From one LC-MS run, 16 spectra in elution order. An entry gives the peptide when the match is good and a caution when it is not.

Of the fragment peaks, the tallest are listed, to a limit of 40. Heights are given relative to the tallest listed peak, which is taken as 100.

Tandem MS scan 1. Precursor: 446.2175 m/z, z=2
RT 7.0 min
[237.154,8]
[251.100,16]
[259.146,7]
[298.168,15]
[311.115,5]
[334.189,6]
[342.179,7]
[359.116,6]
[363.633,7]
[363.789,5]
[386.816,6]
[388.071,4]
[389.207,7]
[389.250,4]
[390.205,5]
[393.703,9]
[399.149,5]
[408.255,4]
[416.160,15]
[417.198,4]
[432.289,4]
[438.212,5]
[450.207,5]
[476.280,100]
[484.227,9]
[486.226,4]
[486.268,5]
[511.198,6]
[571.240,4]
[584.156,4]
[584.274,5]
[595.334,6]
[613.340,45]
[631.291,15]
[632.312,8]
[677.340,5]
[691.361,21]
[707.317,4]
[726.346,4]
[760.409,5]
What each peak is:
- y3, 389.250
- y4, 476.280
- y5, 613.340
- b3, 416.160
- y5-H2O, 595.334
- y5-H2O²⁺, 298.168
- a2, 251.100
Candidate: DYHSLTR - 35%

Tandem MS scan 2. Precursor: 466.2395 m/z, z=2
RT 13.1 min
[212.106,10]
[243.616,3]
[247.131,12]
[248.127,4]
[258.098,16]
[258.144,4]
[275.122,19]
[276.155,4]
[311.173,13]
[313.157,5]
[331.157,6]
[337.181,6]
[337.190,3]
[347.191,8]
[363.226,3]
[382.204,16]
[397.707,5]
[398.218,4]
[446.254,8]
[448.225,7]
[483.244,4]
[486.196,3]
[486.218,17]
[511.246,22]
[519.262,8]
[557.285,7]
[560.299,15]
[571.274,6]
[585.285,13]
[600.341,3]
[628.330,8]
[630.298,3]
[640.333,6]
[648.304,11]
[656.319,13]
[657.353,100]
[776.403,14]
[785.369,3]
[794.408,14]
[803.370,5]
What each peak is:
- y2, 276.155
- y3, 347.191
- b2, 258.144
- b5, 585.285
- b6, 656.319
- b7, 785.369
- a6, 628.330
Candidate: EKETPAEK - 25% / EQLDGLEK - 10%

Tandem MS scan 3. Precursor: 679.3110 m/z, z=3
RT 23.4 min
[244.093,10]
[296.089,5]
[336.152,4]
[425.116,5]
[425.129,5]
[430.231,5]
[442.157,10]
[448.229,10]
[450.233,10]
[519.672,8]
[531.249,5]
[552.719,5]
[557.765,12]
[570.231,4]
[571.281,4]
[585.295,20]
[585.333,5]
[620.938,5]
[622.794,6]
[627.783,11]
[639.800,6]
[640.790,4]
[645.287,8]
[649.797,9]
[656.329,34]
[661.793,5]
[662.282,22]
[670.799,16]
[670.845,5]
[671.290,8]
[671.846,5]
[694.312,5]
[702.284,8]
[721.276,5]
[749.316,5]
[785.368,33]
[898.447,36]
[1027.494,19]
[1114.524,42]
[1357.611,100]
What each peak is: nothing assigned
Candidate: unassigned

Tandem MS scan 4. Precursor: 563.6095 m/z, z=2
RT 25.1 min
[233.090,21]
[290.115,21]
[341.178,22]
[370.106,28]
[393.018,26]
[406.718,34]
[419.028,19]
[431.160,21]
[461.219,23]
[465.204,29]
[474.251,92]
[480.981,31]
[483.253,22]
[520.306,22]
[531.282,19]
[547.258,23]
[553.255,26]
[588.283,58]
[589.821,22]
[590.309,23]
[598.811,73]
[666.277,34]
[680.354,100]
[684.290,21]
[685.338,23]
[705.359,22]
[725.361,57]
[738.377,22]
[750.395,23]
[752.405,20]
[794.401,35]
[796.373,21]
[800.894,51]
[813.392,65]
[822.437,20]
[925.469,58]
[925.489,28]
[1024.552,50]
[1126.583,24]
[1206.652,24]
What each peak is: nothing assigned
Candidate: unidentified

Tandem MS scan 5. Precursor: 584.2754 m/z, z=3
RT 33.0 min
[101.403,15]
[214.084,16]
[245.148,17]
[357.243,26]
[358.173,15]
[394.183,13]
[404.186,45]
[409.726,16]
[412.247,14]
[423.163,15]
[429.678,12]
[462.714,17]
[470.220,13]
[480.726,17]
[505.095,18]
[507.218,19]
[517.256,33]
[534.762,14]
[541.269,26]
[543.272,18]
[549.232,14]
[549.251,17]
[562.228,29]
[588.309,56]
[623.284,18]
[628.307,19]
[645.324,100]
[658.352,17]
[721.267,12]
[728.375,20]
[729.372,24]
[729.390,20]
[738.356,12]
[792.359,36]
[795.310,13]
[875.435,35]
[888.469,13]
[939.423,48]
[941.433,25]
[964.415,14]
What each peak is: nothing assigned
Candidate: unidentified

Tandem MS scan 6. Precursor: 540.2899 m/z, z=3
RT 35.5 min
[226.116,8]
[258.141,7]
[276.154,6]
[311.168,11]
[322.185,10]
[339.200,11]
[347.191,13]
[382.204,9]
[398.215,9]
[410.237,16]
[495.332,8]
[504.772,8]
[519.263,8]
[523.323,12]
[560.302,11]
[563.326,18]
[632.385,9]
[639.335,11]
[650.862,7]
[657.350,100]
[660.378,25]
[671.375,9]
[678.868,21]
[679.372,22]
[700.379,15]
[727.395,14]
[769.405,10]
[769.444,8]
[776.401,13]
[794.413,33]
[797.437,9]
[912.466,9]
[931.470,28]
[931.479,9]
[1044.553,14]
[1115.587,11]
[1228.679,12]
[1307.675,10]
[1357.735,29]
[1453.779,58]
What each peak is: nothing assigned
Candidate: unidentified

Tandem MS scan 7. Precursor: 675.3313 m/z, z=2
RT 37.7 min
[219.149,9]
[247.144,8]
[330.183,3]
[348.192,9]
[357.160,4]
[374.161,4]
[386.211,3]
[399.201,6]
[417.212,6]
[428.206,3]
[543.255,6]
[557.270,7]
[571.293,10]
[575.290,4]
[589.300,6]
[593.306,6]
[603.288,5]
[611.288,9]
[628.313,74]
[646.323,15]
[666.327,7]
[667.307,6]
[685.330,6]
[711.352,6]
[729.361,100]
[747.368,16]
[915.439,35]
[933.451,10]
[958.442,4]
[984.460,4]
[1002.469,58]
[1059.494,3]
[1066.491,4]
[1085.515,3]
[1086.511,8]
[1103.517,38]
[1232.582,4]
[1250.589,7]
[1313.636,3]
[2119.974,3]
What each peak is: nothing assigned
Candidate: unassigned

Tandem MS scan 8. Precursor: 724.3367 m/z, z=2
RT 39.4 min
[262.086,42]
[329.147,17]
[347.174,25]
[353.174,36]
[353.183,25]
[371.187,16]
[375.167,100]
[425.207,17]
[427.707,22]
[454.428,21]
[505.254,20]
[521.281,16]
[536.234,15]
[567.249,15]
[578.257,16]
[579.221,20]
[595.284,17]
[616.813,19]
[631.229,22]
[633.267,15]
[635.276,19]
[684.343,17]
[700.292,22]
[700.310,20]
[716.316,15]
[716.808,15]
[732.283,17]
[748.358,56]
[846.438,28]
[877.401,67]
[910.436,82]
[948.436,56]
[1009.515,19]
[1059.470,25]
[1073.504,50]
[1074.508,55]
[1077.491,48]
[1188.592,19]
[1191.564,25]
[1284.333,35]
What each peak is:
- y5, 635.276
- y6, 748.358
- y7, 877.401
- y8, 948.436
- b3, 371.187
- b6, 700.310
- y9-H2O, 1059.470
- b3-H2O, 353.183
Candidate: EQLEAELC(cam)QAEK - 90%
Molecular formula: C59H98N16O24S | Theoretical neutral mass: 1446.6661 Da | Bond coverage: 5 of 11 | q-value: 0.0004

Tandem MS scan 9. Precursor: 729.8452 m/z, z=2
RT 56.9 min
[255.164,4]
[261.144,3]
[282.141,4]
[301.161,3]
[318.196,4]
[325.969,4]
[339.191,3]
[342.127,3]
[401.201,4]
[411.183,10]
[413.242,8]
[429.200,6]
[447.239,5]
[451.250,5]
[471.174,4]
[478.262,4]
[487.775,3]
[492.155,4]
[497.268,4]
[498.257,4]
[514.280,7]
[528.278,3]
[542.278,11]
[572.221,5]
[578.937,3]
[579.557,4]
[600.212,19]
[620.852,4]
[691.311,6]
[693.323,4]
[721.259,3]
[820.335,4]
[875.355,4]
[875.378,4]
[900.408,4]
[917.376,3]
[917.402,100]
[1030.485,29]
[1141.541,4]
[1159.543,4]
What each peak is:
- y8, 1030.485
- y9, 1159.543
- b4, 429.200
- b3-H2O, 282.141
- b4-H2O, 411.183
- a4, 401.201
Candidate: DAIEC(cam)FMTRTSK - 30%

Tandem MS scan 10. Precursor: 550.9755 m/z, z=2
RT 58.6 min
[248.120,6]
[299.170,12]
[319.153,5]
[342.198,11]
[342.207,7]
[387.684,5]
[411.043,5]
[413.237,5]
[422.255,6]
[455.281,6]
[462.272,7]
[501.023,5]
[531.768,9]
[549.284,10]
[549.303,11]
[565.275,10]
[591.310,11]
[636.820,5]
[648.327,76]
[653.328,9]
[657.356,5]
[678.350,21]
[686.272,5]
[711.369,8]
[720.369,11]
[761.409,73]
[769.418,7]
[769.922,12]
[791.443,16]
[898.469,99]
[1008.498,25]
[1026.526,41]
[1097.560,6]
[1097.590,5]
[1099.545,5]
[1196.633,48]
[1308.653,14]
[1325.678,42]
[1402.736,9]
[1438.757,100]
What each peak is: nothing assigned
Candidate: no peptide assigned

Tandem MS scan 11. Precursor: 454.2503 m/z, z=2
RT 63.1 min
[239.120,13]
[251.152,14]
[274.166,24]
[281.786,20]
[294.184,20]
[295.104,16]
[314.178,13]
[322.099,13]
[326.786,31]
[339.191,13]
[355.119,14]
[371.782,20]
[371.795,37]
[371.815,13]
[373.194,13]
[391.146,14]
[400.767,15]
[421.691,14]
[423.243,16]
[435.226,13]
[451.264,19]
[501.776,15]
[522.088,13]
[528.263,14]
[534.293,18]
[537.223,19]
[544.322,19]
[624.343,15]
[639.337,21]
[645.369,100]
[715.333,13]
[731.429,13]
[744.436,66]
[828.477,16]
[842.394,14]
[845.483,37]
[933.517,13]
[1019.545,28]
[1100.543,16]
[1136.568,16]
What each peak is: nothing assigned
Candidate: no peptide assigned

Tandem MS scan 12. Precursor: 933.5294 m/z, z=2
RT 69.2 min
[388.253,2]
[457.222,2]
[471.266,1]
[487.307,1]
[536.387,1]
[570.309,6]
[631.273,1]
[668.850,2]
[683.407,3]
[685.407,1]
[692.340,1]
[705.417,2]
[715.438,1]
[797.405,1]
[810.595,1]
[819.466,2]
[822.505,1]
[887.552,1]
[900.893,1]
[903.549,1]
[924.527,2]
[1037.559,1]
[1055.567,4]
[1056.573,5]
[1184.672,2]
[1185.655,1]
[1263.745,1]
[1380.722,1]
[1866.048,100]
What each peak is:
- y3, 388.253
- y6, 715.438
- y9, 1055.567
- y12²⁺, 705.417
- y14²⁺, 819.466
- b4, 457.222
- b5, 570.309
- b6, 683.407
- y9-H2O, 1037.559
- parent-H2O²⁺, 924.527
- parent, 1866.048
- y9+i, 1056.573
Candidate: EVIDLIKPDQVEVIQK - 90%
Molecular formula: C84H144N20O27 | Theoretical neutral mass: 1865.0510 Da | Bond coverage: 7 of 15 | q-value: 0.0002

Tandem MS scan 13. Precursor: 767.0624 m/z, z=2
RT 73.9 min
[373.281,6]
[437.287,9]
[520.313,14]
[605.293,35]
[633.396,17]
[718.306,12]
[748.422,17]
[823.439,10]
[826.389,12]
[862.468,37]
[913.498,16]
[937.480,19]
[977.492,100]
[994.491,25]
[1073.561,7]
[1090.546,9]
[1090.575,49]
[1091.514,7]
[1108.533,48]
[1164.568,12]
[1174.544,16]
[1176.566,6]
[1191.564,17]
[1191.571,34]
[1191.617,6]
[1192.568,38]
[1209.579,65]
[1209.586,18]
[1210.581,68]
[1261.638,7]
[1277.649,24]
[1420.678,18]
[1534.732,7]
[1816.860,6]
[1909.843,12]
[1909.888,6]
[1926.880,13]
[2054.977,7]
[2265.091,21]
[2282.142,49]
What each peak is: nothing assigned
Candidate: no reliable match

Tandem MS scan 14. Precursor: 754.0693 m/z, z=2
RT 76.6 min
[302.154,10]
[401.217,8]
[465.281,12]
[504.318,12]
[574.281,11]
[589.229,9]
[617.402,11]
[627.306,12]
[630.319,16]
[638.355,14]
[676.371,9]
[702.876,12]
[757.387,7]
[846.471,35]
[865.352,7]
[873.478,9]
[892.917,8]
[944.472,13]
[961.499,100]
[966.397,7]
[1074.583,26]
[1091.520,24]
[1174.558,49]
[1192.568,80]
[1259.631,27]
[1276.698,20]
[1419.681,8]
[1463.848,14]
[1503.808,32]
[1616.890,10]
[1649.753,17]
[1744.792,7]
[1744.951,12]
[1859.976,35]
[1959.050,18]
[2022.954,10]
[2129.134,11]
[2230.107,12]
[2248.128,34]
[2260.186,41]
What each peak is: nothing assigned
Candidate: none found
A peptide near this m/z would explain some peaks: MGLVDQLVEPLGPGVKPPEER (3+, m/z 754.07): b3 302.154, y5 627.306, b7 757.387, y14 1503.808, y16 1744.951, y17 1859.976, y18 1959.050

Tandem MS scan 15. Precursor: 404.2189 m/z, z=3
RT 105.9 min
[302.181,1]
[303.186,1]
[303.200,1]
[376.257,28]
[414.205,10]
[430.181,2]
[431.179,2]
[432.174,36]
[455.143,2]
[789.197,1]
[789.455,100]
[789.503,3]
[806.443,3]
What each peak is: nothing assigned
Candidate: none found

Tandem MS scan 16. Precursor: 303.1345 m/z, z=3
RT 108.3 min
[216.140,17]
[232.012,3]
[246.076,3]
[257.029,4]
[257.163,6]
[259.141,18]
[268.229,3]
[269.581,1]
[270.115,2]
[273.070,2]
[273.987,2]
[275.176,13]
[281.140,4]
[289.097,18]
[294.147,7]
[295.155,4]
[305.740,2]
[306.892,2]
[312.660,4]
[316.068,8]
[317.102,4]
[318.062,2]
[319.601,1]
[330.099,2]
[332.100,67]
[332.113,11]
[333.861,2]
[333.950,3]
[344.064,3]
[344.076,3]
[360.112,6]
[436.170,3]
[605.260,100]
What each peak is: nothing assigned
Candidate: unassigned

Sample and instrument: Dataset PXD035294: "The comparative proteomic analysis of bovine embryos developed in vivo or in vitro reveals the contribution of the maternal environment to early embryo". Species of origin: Bos taurus. Sample details: material: pool of 4 embryos; time: 8-12 cell stage. The digestion used trypsin. The peptides were measured on timsTOF.